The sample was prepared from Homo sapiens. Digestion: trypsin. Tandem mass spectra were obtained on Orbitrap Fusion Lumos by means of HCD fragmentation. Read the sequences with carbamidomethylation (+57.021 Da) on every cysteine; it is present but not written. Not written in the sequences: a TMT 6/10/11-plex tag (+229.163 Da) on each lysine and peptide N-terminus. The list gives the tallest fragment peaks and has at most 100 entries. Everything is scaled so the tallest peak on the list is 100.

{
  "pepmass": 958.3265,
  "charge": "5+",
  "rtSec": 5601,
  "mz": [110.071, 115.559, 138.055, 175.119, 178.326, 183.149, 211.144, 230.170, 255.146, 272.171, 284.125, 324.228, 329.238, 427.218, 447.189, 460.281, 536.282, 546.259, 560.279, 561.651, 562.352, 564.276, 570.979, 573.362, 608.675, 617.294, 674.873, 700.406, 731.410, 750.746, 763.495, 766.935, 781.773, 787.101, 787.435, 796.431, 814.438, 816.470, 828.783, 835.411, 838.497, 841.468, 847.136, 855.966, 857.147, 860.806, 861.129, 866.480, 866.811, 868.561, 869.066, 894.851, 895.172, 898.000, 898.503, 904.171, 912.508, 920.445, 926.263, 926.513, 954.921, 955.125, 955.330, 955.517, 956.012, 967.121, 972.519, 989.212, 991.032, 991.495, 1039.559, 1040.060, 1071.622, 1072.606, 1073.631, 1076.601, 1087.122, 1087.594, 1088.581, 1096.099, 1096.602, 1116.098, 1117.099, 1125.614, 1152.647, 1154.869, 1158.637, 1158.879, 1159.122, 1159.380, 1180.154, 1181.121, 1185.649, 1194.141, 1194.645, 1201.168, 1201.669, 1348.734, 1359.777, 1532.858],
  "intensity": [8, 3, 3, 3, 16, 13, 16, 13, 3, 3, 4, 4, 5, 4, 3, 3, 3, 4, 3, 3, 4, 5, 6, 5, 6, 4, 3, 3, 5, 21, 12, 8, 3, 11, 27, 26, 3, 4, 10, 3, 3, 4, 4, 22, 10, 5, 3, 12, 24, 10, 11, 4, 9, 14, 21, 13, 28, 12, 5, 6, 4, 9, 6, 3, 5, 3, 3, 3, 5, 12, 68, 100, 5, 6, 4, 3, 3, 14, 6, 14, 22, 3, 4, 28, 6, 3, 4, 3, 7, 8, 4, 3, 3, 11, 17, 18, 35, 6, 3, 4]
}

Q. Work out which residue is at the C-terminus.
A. R = arginine.

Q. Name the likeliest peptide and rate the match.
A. VMIGENVDEKHLPTLDHPIIPADYVAIKAPMFSWPR
Confidence: firm, 99%
Other candidates: none

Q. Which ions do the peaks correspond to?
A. 110.071: imm. H; 175.119: y1; 183.149: int LP-CO; 211.144: int LP; 230.170: whole tag; 255.146: y2-NH3; 272.171: y2; 284.125: int PAD; 324.228: int PII; 329.238: b1; 427.218: int PTLD; 447.189: int PADY; 460.281: b2; 546.259: int PADYV; 564.276: int PTLDH; 570.979: b11+++; 573.362: b3; 608.675: b12+++; 617.294: int PADYVA; 674.873: y9++; 731.410: y10++; 750.746: b16+++; 766.935: y11++; 787.435: b10++; 796.431: b17+++; 816.470: y12++; 828.783: b18+++; 855.966: b11++; 866.480: b19+++; 866.811: b19+++ M+1; 898.000: y13++; 898.503: y13++ M+1; 904.171: b20+++; 912.508: b12++; 920.445: y7; 954.921: parent-NH3^5; 955.125: parent-NH3^5 M+1; 955.330: parent-NH3^5 M+2; 955.517: y14++; 956.012: y14++ M+1; 991.032: y15++; 1039.559: y16++; 1040.060: y16++ M+1; 1087.594: y17-NH3++; 1096.099: y17++; 1096.602: y17++ M+1; 1117.099: b16-NH3++; 1125.614: b16++; 1152.647: y18++; 1194.141: b17++; 1194.645: b17++ M+1; 1201.168: y19++; 1201.669: y19++ M+1; 1348.734: y9; 1532.858: y11

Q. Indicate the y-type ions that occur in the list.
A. y1, y2, y7, y9, y10, y11, y12, y13, y14, y15, y16, y17, y18 and y19.

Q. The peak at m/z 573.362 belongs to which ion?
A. The peak at m/z 573.362 comes from b3, that is, the first 3 residues (VMI), charge 1+.